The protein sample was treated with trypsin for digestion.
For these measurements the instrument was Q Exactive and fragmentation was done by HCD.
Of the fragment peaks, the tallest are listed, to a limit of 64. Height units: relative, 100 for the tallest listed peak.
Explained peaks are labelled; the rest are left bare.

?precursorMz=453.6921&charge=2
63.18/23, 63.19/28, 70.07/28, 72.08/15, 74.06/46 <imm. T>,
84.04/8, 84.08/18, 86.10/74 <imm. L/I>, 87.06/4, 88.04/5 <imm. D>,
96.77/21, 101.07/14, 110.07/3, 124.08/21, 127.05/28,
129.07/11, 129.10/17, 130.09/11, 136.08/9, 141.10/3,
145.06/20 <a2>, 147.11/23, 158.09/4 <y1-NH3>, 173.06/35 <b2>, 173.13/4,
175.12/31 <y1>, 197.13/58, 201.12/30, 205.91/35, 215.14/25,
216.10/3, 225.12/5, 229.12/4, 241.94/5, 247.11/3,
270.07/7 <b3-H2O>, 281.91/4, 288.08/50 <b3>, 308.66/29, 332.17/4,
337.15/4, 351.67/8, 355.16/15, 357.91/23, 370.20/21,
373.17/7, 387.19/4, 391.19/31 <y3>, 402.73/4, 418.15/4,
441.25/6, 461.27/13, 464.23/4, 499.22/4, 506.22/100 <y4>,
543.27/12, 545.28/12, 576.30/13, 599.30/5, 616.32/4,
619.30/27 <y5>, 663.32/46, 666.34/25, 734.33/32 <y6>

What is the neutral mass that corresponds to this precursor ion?
The m/z less the proton mass (1.00728), all multiplied by 2, is 905.370 Da.

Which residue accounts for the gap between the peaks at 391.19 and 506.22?
A gap of 115.03 fits aspartate (D), residue mass 115.03.

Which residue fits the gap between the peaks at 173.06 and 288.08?
The two peaks differ by 115.02; this matches aspartate (D), residue mass 115.03.

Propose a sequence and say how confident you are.
GDDIDTDR
Est. probability: 99%

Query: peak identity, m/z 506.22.
m/z 506.22 is y4: the last 4 residues (DTDR), charge 1+.

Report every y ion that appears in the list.
y1, y3, y4, y5 and y6.